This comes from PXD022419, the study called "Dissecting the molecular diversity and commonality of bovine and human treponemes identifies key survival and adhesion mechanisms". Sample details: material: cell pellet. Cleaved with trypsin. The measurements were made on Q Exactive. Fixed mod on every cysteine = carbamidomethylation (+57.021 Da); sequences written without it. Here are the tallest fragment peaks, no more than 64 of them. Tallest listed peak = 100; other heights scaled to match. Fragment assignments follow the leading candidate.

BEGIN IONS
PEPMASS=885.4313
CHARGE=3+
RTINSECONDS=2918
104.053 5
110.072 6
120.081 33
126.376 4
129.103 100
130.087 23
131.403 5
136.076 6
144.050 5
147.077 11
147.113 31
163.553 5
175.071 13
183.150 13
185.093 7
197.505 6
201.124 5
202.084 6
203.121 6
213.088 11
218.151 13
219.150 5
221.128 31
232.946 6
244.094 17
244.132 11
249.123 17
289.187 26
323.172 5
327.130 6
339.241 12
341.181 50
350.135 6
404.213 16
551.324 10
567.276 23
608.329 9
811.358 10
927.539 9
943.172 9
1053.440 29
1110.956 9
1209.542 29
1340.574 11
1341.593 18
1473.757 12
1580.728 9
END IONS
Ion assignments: 104.053 (imm M), 120.081 (imm F), 129.103 (y1-H2O), 130.087 (y1-NH3), 136.076 (imm Y), 147.077 (a2), 147.113 (y1), 175.071 (b2), 185.093 (internal-PD-CO), 201.124 (y2-NH3), 202.084 (internal-SN), 213.088 (internal-PD), 218.151 (y2), 221.128 (internal-TF-CO), 244.094 (internal-NE), 249.123 (internal-TF), 289.187 (y3), 327.130 (internal-NPD), 339.241 (internal-KPI), 341.181 (internal-PDK), 350.135 (internal-YDA), 404.213 (y4), 567.276 (y5), 608.329 (b11^2), 1053.440 (y9), 1209.542 (y11), 1340.574 (y12)
Likeliest peptide: SSNPDKPIKTFVMGVNENEYDAAK
Certainty: 0.90
Mods: none
Formula: C115H180N30O40S
Precursor error: +1.0 ppm
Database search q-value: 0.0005
Order not shown by the fragments: N3-F11, G14-V15, N16-E19